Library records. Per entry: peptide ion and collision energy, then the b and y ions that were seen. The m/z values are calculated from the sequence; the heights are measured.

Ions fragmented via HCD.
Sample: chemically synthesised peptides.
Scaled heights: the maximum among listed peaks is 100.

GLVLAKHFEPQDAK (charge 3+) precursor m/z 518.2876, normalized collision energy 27
peak 147.113 I=19 "y1" / peak 171.113 I=33 "b2" /
peak 218.150 I=50 "y2" / peak 270.181 I=24 "b3" /
peak 279.648 I=3 "y5²⁺" / peak 333.177 I=2 "y3" /
peak 383.265 I=3 "b4" / peak 486.233 I=15 "y8²⁺" /
peak 498.287 I=18 "b9²⁺" / peak 550.280 I=12 "y9²⁺" /
peak 558.288 I=29 "y5" / peak 585.799 I=42 "y10²⁺" /
peak 642.341 I=100 "y11²⁺" / peak 668.356 I=54 "b12²⁺" /
peak 687.331 I=8 "y6" / peak 691.875 I=94 "y12²⁺" /
peak 834.399 I=9 "y7" / peak 971.458 I=9 "y8" /
peak 995.567 I=4 "b9"

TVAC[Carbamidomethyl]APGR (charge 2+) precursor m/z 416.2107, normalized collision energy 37
peak 175.119 I=64 "y1" / peak 201.123 I=23 "b2" /
peak 329.193 I=18 "y3" / peak 400.230 I=22 "y4" /
peak 631.298 I=100 "y6"

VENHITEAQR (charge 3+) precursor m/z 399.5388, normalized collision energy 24
peak 175.119 I=5 "y1" / peak 187.611 I=1 "y3²⁺" /
peak 229.118 I=11 "b2" / peak 240.614 I=3 "b4²⁺" /
peak 297.156 I=3 "b5²⁺" / peak 302.656 I=2 "y5²⁺" /
peak 303.178 I=5 "y2" / peak 343.161 I=1 "b3" /
peak 347.680 I=3 "b6²⁺" / peak 359.198 I=1 "y6²⁺" /
peak 374.215 I=20 "y3" / peak 412.201 I=1 "b7²⁺" /
peak 427.728 I=26 "y7²⁺" / peak 480.220 I=16 "b4" /
peak 484.749 I=50 "y8²⁺" / peak 503.257 I=24 "y4" /
peak 549.270 I=100 "y9²⁺" / peak 593.304 I=3 "b5" /
peak 604.305 I=67 "y5" / peak 694.352 I=2 "b6" /
peak 717.389 I=26 "y6" / peak 823.394 I=1 "b7" /
peak 854.448 I=3 "y7"

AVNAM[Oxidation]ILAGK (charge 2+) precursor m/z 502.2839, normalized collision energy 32
peak 147.113 I=9 "y1" / peak 171.113 I=57 "b2" /
peak 204.134 I=26 "y2" / peak 275.171 I=38 "y3" /
peak 285.156 I=17 "b3" / peak 324.691 I=1 "y6²⁺" /
peak 356.193 I=5 "b4" / peak 360.210 I=6 "y7²⁺" /
peak 388.255 I=26 "y4" / peak 417.231 I=8 "y8²⁺" /
peak 466.765 I=3 "y9²⁺" / peak 501.340 I=21 "y5" /
peak 503.228 I=3 "b5" / peak 616.312 I=2 "b6" /
peak 648.375 I=29 "y6" / peak 719.412 I=32 "y7" /
peak 729.396 I=20 "b7" / peak 800.433 I=1 "b8" /
peak 833.455 I=100 "y8"